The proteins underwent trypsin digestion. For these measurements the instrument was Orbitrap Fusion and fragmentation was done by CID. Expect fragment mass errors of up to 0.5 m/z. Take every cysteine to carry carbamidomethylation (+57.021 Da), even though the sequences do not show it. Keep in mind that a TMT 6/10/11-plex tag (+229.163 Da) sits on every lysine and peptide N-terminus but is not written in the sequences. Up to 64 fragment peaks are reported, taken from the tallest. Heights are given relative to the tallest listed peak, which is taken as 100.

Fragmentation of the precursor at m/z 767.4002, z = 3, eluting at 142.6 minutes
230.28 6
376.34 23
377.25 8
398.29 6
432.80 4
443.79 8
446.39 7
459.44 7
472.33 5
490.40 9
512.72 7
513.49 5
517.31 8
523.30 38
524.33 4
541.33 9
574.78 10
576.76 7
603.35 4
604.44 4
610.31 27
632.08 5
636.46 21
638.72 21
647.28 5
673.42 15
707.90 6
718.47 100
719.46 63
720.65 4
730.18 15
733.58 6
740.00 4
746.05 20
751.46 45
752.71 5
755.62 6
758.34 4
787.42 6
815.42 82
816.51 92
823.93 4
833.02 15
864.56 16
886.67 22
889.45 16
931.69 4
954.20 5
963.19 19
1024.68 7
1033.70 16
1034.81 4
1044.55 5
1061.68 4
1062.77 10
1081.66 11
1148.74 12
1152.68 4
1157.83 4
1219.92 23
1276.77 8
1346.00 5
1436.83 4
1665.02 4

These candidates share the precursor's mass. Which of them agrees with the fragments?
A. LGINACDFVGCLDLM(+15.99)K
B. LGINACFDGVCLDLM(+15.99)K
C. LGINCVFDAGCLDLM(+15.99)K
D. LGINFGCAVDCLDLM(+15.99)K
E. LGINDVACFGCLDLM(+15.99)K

C; LGINCVFDAGCLDLM(+15.99)K.

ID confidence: 98%
Labelled peaks: 376.34 [y1+ +K], 523.30 [y2+ +M(+15.99)], 636.46 [y3+ +L], 751.46 [y4+ +D], 864.56 [y5+ +L], 432.80 [y5++], 1024.68 [y6+ +C], 1081.66 [y7+ +G], 541.33 [y7++], 1152.68 [y8+ +A], 576.76 [y8++], 707.90 [y10++ +FD], 787.42 [b5+], 886.67 [b6+ +V], 443.79 [b6++], 1033.70 [b7+ +F], 1148.74 [b8+ +D], 574.78 [b8++], 610.31 [b9++ +A], 1276.77 [b10+ +G], 638.72 [b10++], 1436.83 [b11+ +C], 718.47 [b11++], 1665.02 [b13+ +LD], 833.02 [b13++], 889.45 [b14++ +L], 963.19 [b15++ +M(+15.99)], 733.58 [y4-H2O+], 823.93 [b13-H2O++], 954.20 [b15-H2O++], 377.25 [y1+ M+1], 524.33 [y2+ M+1], 1034.81 [b7+ M+1]